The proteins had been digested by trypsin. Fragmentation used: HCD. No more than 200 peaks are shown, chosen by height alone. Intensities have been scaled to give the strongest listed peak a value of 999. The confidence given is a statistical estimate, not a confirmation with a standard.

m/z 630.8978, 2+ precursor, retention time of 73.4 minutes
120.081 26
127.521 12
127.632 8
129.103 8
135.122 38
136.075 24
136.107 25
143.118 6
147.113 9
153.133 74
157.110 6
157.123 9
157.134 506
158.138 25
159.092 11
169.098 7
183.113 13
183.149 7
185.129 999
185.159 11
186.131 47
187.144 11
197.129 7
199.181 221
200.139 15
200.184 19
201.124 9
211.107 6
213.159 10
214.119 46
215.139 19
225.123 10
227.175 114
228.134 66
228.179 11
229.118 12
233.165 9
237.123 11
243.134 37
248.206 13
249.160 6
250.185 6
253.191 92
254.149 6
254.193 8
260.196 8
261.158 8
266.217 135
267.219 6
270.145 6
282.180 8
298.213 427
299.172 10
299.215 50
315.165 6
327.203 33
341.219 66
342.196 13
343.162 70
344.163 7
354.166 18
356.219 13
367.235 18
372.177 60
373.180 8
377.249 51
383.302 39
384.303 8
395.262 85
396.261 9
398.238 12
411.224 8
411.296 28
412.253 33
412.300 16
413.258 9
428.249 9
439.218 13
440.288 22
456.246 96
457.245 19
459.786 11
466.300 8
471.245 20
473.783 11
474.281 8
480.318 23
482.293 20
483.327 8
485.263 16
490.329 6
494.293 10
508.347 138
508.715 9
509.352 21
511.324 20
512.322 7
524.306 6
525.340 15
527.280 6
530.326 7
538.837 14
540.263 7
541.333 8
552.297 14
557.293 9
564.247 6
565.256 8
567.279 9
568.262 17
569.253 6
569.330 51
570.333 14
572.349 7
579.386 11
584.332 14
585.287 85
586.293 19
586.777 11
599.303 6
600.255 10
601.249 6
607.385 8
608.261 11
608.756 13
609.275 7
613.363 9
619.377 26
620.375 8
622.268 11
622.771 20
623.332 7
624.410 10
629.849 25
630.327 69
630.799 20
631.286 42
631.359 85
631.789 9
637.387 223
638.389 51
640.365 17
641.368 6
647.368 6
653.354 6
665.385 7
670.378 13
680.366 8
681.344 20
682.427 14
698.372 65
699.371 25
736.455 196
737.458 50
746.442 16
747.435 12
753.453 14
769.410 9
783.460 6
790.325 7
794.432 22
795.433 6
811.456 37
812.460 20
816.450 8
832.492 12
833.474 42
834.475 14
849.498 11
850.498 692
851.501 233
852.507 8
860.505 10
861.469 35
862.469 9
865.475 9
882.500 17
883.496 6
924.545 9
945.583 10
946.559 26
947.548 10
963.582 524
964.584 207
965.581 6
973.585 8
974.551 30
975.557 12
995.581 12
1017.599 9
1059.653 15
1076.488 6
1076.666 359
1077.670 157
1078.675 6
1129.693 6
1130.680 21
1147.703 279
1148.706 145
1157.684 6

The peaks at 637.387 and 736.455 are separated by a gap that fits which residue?
For a gap of 99.068, the match is valine (V), with residue mass 99.068.

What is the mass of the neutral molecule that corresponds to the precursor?
1259.781 Da; that is (m/z − 1.00728) times 2.

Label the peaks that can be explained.
135.12  y1-H2O
136.11  y1-NH3
153.13  y1
157.13  a2
158.14  a2 isotope
185.13  b2
186.13  b2 isotope
199.18  int. LL-CO
200.14  int. LN-CO
200.18  int. LL-CO isotope
201.12  int. VE-CO
211.11  int. VE-H2O
214.12  int. NV
215.14  int. EL-CO
225.12  int. EL-H2O
227.18  int. LL
228.13  int. LN
228.18  int. LL isotope
229.12  int. VE
243.13  int. EL
248.21  y2-H2O
266.22  y2
267.22  y2 isotope
298.21  b3
299.22  b3 isotope
327.20  int. LNV
341.22  int. LLN
343.16  int. NVE
344.16  int. NVE isotope
354.17  int. ELE-H2O
356.22  int. LEL
372.18  int. ELE
373.18  int. ELE isotope
377.25  y3-H2O
383.30  a4
384.30  a4 isotope
395.26  y3
396.26  y3 isotope
411.30  b4
412.25  int. ALLN
412.30  b4 isotope
413.26  int. ALLN isotope
440.29  int. LLNV
456.25  int. LNVE
457.25  int. LNVE isotope
471.25  int. VELE
473.78  y8-NH3 2+
474.28  y8-NH3 2+ isotope
482.29  y8 2+
485.26  int. ELEL
490.33  y4-H2O
508.35  y4
509.35  y4 isotope
525.34  b5
530.33  y9-NH3 2+
538.84  y9 2+
607.39  b6-NH3
619.38  y5-H2O
620.38  y5-H2O isotope
624.41  b6
637.39  y5
638.39  y5 isotope
736.46  y6
737.46  y6 isotope
753.45  b7
832.49  y7-H2O
833.47  y7-NH3
834.48  y7-NH3 isotope
850.50  y7
851.50  y7 isotope
852.51  y7 2nd isotope
946.56  y8-NH3
947.55  y8-NH3 isotope
963.58  y8
964.58  y8 isotope
965.58  y8 2nd isotope
995.58  b9
1076.67  y9
1077.67  y9 isotope
1078.68  y9 2nd isotope
1129.69  y10-H2O
1130.68  y10-NH3
1147.70  y10
1148.71  y10 isotope

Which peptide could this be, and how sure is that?
IALLNVELELK[Label:13C(6)]
Estimated confidence: very strong, 99%
Could also be: none found

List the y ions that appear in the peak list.
y1, y2, y3, y4, y5, y6, y7, y8, y9 and y10.

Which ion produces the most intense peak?
mz=185.129; ion=b2; description=the first 2 residues (IA), charge 1+